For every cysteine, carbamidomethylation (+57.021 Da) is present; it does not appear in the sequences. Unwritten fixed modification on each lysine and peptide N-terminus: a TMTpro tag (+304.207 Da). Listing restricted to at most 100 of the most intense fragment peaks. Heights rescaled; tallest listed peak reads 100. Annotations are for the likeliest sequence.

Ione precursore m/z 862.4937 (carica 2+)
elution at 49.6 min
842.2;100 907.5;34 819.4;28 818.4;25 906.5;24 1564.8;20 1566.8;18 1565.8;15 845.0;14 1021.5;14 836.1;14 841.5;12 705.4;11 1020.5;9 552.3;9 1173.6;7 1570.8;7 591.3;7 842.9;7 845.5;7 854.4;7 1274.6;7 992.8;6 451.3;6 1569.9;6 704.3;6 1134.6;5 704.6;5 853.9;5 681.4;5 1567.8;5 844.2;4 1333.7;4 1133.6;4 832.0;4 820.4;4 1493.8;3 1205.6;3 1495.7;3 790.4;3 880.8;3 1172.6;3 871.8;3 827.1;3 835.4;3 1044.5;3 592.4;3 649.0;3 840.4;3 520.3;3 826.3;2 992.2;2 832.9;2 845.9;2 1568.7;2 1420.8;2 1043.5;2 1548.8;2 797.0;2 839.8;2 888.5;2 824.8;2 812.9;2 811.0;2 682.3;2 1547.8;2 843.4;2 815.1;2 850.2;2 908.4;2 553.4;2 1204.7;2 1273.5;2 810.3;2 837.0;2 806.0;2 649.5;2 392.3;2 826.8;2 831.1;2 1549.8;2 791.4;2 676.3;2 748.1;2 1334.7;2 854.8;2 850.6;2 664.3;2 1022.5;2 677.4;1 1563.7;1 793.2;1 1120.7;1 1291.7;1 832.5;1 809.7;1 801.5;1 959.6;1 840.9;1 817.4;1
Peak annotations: [(451.3, "y1"), (520.3, "b2"), (552.3, "y2"), (553.4, "y2 isotope"), (591.3, "b3"), (592.4, "b3 isotope"), (681.4, "y3"), (682.3, "y3 isotope"), (704.3, "b4"), (790.4, "a5"), (818.4, "b5"), (888.5, "y5-H2O"), (906.5, "y5"), (1020.5, "y6"), (1043.5, "b7"), (1133.6, "y7"), (1172.6, "b8")]
ID: SQALNPQETK (99%)
Mods: only the fixed ones
Theoretical neutral mass: 1722.9761 Da
Cleavages seen: 7 of 9
From protein: HigA protein (Antitoxin to HigB) (KY5_4548c, A0A291QDH5)
Location: 255-264
Species: Streptomyces formicae
Neutral mass: 1722.973 Da
Order taken from the database: S1-Q2, P6-Q7

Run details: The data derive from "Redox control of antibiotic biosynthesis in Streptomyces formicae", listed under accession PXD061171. Sample origin: Streptomyces formicae. Conditions of this sample: material: whole-cell biomass; medium: SFM agar; time: 5 days growth. The protein sample was treated with trypsin for digestion. MS2 spectra: CID, acquired on Orbitrap Eclipse. Expect fragment mass errors of up to 0.5 m/z.